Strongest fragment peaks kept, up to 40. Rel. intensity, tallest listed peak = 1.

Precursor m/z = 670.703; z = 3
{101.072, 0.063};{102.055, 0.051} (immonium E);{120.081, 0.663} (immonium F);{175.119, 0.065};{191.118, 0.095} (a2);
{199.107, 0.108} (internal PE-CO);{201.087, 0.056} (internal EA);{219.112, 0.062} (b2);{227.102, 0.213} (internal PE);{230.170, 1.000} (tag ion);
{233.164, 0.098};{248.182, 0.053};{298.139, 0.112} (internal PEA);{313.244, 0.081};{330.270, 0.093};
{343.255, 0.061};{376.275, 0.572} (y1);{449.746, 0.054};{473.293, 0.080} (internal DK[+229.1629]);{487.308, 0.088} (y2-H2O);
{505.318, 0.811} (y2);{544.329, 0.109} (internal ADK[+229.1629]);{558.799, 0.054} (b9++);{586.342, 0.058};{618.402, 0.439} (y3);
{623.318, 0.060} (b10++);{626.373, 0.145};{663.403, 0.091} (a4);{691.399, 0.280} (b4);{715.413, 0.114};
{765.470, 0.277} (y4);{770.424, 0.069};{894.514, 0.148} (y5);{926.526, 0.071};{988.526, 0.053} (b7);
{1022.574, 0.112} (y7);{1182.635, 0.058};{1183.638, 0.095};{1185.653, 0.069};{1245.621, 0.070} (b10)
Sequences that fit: {"FADK[+229.1629]PEAGAEFIEK[+229.1629]": "99%"}
Modified residues: a TMT 6/10/11-plex tag on K4 and a TMT 6/10/11-plex tag on K14
Explained intensity: 82%
Backbone bonds with an ion: 8 of 13
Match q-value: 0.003
Protein: Hydroxyacyl-coenzyme A dehydrogenase, mitochondrial (HADH, A0A8V0XIM8)
Order not shown by the fragments: F1-A2, D3-K4, P5-A7, G8-A9

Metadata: The sample analysed here came from Gallus gallus. Recorded for this sample: strain: specific-pathogen-free chicken; material: bursa of Fabricius; fraction: 5. Protein cleavage by trypsin. Instrument: Q Exactive Plus, HCD.